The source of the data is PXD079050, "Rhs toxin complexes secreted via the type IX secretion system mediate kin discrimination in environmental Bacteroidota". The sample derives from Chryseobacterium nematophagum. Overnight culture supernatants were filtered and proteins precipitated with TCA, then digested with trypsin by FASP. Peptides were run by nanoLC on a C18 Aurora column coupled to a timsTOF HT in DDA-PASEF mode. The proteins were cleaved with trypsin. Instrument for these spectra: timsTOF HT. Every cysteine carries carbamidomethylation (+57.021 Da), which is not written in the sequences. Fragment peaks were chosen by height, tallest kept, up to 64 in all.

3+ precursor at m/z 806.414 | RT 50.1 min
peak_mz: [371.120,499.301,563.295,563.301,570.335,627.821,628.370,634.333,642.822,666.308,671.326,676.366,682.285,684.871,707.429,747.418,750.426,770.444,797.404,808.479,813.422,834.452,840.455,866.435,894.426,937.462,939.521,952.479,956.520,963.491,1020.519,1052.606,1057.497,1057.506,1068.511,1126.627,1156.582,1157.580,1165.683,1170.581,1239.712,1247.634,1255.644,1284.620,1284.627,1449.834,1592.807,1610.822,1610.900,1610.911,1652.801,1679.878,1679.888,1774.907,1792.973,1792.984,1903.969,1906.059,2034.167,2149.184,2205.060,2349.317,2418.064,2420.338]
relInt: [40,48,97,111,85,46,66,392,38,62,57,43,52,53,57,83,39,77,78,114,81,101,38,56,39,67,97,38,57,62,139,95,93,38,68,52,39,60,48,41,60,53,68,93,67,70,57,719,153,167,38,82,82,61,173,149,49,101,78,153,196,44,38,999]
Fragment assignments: y5-CH4SO = 499.301, y5 = 563.295, y6-CH4SO = 570.335, y6 = 634.333, b12²⁺ = 642.822, y7 = 747.418, y8 = 834.452, a8 = 866.435, b8 = 894.426, y18²⁺ = 952.479, y10-CH4SO = 956.520, y9 = 963.491, y10 = 1020.519, b9 = 1057.497, y12-CH4SO = 1126.627, b10 = 1170.581, y13 = 1247.634, b12 = 1284.620, b16-H2O = 1652.801, y17 = 1774.907, y21 = 2205.060
Best candidate: IVTAEEHNYLGGLGESIAGM[Oxidation]LAR
Confidence: firm, 99%
Mods: oxidation on M20; Molecular formula: C104H169N29O35S; Calculated monoisotopic mass: 2416.2057 Da; Share of listed intensity explained: 28%; Bond coverage: 13 of 22; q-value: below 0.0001; Source protein: Transketolase family protein (D1632_15335, A0A3M7L853); Species: Chryseobacterium nematophagum; Residues whose order the peaks leave open: I1-V2, T3-E5, H7-N8, G19-R23